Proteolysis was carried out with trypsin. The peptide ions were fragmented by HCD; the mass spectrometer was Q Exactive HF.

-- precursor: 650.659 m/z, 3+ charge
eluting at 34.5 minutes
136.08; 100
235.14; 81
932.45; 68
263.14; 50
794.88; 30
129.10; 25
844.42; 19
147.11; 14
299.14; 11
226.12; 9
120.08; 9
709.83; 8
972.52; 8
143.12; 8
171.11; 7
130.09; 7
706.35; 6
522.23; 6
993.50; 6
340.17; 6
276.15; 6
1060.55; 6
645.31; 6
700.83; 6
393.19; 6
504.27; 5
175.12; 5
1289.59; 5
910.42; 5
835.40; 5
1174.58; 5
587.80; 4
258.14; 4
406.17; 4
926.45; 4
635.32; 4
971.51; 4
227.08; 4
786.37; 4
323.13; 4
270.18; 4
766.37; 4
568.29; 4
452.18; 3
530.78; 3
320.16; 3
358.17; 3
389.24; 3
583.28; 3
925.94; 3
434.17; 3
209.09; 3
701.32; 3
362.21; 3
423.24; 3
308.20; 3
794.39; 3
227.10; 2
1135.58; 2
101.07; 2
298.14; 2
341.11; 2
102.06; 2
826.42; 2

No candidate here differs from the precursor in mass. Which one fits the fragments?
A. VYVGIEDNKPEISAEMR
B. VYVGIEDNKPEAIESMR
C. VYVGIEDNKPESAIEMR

B. Ion types: b and y; matched: 17 for A, 19 for B and 17 for C.

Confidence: 0.99
Annotation: imm(E) 102.06; imm(Y) 136.08; int(GI-CO) 143.12; int(GI) 171.11; y1 175.12; int(PE-H2O) 209.09; int(PE) 227.10; a2 235.14; b2 263.14; int(VGI) 270.18; int(PEA) 298.14; int(YVG) 320.16; b3 362.21; y3 393.19; y4 522.23; y9++ 530.78; y10++ 587.80; y5 635.32; y11++ 645.31; y12-H2O++ 700.83; y12-NH3++ 701.32; y6 706.35; y12++ 709.83; y13++ 766.37; y14-NH3++ 786.37; y14++ 794.88; y7 835.40; y15++ 844.42; y16++ 925.94; y16++ iso1 926.45; y8 932.45; y9 1060.55; y10 1174.58